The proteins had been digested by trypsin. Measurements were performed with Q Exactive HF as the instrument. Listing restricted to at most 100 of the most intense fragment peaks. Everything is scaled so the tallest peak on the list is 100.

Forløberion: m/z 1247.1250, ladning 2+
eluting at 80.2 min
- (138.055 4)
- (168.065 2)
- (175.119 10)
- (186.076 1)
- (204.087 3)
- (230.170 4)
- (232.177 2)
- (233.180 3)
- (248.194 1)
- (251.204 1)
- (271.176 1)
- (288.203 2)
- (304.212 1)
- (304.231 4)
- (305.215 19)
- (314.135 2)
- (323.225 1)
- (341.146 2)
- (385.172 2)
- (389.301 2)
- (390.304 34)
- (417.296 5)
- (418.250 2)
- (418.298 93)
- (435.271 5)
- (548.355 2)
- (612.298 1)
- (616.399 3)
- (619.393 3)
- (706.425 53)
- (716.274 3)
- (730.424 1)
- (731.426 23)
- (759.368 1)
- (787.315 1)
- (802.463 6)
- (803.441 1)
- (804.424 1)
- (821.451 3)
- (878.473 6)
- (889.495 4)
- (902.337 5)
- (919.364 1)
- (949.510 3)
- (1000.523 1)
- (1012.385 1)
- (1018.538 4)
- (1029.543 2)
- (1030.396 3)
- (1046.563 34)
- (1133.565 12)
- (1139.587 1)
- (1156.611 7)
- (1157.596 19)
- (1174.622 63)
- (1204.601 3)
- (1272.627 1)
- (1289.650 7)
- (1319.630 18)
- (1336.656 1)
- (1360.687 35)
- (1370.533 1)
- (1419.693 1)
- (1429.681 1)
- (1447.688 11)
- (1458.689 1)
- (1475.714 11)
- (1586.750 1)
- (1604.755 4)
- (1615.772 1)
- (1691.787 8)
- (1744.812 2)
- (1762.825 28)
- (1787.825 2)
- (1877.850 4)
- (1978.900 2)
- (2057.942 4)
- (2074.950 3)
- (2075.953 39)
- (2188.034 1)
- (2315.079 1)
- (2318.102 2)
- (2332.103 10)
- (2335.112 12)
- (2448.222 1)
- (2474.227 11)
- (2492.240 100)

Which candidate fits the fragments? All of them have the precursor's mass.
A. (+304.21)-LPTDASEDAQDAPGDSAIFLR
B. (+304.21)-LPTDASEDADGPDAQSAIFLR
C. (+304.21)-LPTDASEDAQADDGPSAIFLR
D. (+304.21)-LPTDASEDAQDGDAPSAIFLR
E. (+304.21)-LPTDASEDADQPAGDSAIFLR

Pick E, (+304.21)-LPTDASEDADQPAGDSAIFLR.

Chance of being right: 99%
What each peak is:
175.12 y1
271.18 y2-NH3
288.20 y2
305.22 tag ion
314.14 internal PTD
341.15 internal DQP
385.17 internal PTDA
390.30 a1
418.30 b1
435.27 y3
548.36 y4
616.40 b3
619.39 y5
706.43 y6
731.43 b4
802.46 b5
803.44 y7-H2O
804.42 y7-NH3
821.45 y7
878.47 y8
889.50 b6
949.51 y9
1000.52 b7-H2O
1018.54 b7
1029.54 y10-NH3
1046.56 y10
1133.57 b8
1156.61 y11-H2O
1157.60 y11-NH3
1174.62 y11
1204.60 b9
1272.63 y12-NH3
1289.65 y12
1319.63 b10
1360.69 y13
1419.69 a11
1429.68 b11-H2O
1447.69 b11
1458.69 y14-NH3
1475.71 y14
1586.75 y15-H2O
1604.76 y15
1615.77 b13
1691.79 y16
1744.81 y17-H2O
1762.83 y17
1787.83 b15
1877.85 y18
1978.90 y19
2057.94 y20-H2O
2075.95 y20
2188.03 b19-H2O